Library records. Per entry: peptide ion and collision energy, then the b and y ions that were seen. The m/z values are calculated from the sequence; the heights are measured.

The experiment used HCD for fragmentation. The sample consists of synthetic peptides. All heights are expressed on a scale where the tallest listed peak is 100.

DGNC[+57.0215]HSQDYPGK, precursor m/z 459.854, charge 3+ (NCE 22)
147.11	5	y1+
151.10	2	y3++
173.06	22	b2+
204.13	8	y2+
287.10	8	b3+
292.60	5	b5++
301.19	55	y3+
336.11	2	b6++
397.69	8	y7++
400.14	5	b7++
457.66	12	b8++
464.25	27	y4+
466.22	18	y8++
546.23	48	y9++
579.28	32	y5+
584.19	5	b5+
603.25	75	y10++
631.76	100	y11++
707.34	5	y6+
794.37	8	y7+
914.31	5	b8+
1077.37	5	b9+

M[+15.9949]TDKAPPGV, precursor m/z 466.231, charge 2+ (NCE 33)
118.09	15	y1+
175.11	4	y2+
249.09	8	b2+
272.16	46	y3+
330.65	17	b6++
364.12	3	b3+
369.21	100	y4+
440.25	7	y5+
492.21	6	b4+
563.25	24	b5+
568.35	5	y6+
660.30	11	b6+
683.37	19	y7+
784.42	4	y8+
814.38	5	b8+

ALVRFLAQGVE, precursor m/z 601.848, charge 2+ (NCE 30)
148.06	47	y1+
185.13	9	b2+
247.13	13	y2+
284.20	2	b3+
304.15	8	y3+
350.73	2	b6++
386.25	3	b7++
432.21	6	y4+
440.30	6	b4+
450.28	12	b8++
478.79	26	b9++
503.25	3	y5+
587.37	6	b5+
700.45	28	b6+
771.49	34	b7+
899.55	38	b8+
919.50	3	y8+
956.57	100	b9+
1018.57	5	y9+
1055.64	16	b10+

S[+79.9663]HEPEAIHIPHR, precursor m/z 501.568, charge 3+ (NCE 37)
175.12	33	y1+
205.12	3	y3++
305.06	7	b2+
312.18	4	y2+
330.19	6	y5++
409.23	100	y3+
434.11	5	b3+
522.31	27	y4+
535.30	3	y9++
659.37	24	y5+
731.24	3	b6+
772.46	3	y6+
843.49	4	y7+
844.32	1	b7+
972.54	2	y8+

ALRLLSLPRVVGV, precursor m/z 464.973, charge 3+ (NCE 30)
118.09	12	y1+
175.11	16	y2+
185.13	8	b2+
313.70	13	y6++
341.23	3	b3+
454.31	3	b4+
510.84	14	b9++
529.35	3	y5+
560.37	9	b10++
567.40	5	b5+
609.91	20	b11++
626.40	100	y6+
638.42	42	b12++
654.43	36	b6+
767.51	8	b7+
826.51	6	y8+

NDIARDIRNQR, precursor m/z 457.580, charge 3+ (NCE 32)
175.12	17	y1+
230.08	4	b2+
303.18	5	y2+
343.16	2	b3+
343.71	100	y5++
401.22	2	y6++
417.22	4	y3+
514.79	2	y8++
570.30	1	b5+
685.33	43	b6+

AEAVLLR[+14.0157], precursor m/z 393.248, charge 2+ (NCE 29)
189.13	19	y1+
201.09	52	b2+
257.69	2	y4++
272.12	15	b3+
302.22	14	y2+
415.30	41	y3+
514.37	29	y4+
585.41	100	y5+
714.45	5	y6+

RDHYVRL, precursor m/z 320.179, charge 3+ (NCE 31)
205.10	28	b3++
272.14	100	b2+
275.67	3	y4++
286.63	4	b4++
288.20	21	y2+
336.17	2	b5++
344.20	5	y5++
387.27	80	y3+
401.71	2	y6++
409.19	59	b3+
414.22	2	b6++
550.33	64	y4+
572.26	5	b4+
671.33	2	b5+
687.39	1	y5+